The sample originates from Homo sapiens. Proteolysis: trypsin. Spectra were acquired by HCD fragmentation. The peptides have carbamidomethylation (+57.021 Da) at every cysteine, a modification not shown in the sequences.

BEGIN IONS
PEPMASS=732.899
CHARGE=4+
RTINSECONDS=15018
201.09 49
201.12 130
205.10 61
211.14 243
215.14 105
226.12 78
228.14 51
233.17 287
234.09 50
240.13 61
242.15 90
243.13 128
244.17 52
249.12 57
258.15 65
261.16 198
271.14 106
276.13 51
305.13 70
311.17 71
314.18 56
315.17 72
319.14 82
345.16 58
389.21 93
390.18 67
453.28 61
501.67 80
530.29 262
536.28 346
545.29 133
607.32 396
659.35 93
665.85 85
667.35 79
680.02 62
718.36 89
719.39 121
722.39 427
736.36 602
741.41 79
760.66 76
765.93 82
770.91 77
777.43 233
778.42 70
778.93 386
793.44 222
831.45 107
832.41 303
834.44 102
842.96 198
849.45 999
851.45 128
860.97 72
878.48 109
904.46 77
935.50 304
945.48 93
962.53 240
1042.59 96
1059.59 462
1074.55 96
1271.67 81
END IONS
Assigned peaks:
389.21	y4
536.28	y5 +F
607.32	y6 +A
736.36	y7 +E
849.45	y8 +L
962.53	y9 +I
1059.59	y10 +P
530.29	y10++
545.29	b5
832.41	b8 +TGE
945.48	b9 +L
1074.55	b10 +E
665.85	b12++ +KQ
722.39	b13++ +L
778.93	b14++ +L
842.96	b15++ +Q
878.48	b16++ +A
935.50	b17++ +N
201.12	y2-NH3
315.17	y3-NH3
718.36	y7-H2O
831.45	y8-H2O
226.12	b2-H2O
834.44	b15-NH3++
201.09	internal EA
205.10	internal FG
211.14	internal PI
215.14	internal IT
240.13	internal EK-H2O
242.15	internal QL
243.13	internal EL
258.15	internal EK
276.13	internal AFG
319.14	internal FGN
390.18	internal AFGN
Likeliest peptide: KDTSITGELEKQLLQANPILEAFGNAK (confidence 99%)
Modifications: none
Bond coverage: 16 of 26
Taxon: Homo sapiens
Measured neutral mass: 2927.567 Da